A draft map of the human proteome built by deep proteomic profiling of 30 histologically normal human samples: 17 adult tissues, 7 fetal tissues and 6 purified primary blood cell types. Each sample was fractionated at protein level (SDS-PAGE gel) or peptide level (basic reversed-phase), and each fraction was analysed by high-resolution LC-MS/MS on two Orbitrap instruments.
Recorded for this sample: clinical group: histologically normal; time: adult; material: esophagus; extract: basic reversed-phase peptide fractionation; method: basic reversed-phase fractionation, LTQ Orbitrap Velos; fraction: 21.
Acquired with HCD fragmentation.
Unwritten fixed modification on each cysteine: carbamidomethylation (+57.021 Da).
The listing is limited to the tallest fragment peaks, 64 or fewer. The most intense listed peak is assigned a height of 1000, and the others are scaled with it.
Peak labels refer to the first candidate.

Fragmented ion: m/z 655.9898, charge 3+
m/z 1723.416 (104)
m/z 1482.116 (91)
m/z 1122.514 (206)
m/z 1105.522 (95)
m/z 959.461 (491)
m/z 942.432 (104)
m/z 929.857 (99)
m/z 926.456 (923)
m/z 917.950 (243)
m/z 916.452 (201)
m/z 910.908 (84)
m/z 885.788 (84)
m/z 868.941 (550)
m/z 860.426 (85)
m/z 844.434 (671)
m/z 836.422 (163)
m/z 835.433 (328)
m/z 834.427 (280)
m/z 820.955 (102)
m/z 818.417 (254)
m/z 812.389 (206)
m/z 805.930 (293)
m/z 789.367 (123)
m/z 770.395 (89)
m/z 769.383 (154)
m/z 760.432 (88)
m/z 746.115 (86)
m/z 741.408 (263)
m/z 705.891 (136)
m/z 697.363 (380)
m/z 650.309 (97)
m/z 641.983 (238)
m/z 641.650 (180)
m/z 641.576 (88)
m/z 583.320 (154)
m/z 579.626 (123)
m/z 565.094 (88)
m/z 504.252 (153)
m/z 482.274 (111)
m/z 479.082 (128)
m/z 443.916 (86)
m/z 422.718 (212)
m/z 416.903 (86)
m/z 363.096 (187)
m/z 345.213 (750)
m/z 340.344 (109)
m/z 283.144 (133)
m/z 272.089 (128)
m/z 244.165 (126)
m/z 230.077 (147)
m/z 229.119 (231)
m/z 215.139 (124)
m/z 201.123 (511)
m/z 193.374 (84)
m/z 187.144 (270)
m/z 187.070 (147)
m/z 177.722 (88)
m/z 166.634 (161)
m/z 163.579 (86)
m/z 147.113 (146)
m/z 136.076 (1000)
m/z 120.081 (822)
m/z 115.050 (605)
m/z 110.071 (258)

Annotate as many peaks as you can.
147.113 y1 | 345.213 y3 | 482.274 y4 | 583.320 y5 | 697.363 y6 | 844.434 y7 | 422.718 y7^2 | 504.252 y8^2 | 818.417 y13^2 | 868.941 y14^2 | 579.626 y14^3 | 926.456 y15^2 | 115.050 b1 | 230.077 b2 | 812.389 b7 | 959.461 b8 | 1122.514 b9 | 860.426 y14-17^2 | 917.950 y15-17^2 | 942.432 b8-17 | 650.309 prec-17^3 | 201.123 int. TV | 110.071 imm(H) | 120.081 imm(F) | 136.076 imm(Y)

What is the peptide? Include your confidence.
[Carbamyl]-ADTVRPEFYFNTHPTK (very strong, 99%)